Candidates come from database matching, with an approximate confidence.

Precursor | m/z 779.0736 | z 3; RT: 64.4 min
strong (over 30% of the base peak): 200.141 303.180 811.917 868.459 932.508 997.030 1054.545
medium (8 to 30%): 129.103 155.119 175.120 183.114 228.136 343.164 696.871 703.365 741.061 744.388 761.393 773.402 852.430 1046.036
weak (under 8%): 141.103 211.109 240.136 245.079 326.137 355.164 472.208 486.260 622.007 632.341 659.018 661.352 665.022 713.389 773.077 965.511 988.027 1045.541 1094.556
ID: NIDEKLTEAARELGYSLEQR (very high)
PTMs: none
Formula: C99H163N29O36
Monoisotopic mass: 2334.1816 Da
Mass error: +7.5 ppm
Share of listed intensity explained: 89%
Backbone bonds with an ion: 15 of 19
Species: Homo sapiens
Fragment annotation: y1 +R (175.120), y2 +Q (303.180), y5 +SLE (632.341), y7 +GY (852.430), y8 +L (965.511), y9 +E (1094.556), y11^2 +AR (661.352), y12^2 +A (696.871), y13^2 +E (761.393), y14^2 +T (811.917), y15^2 +L (868.459), y16^2 +K (932.508), y17^2 +E (997.030), y17^3 (665.022), y18^2 +D (1054.545), y18^3 (703.365), y19^3 +I (741.061), b2 +NI (228.136), b3 +D (343.164), b4 +E (472.208), b6 +KL (713.389), y17-H2O^2 (988.027), y18-H2O^2 (1045.541), y18-NH3^2 (1046.036), b2-NH3 (211.109), b3-NH3 (326.137), a2 (200.141), parent-H2O^3 (773.077), parent-NH3^3 (773.402), int. DE (245.079), int. IDEK (486.260)

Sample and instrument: The biological source of the sample is Homo sapiens. Digestion was done with trypsin. Spectra were acquired by HCD fragmentation.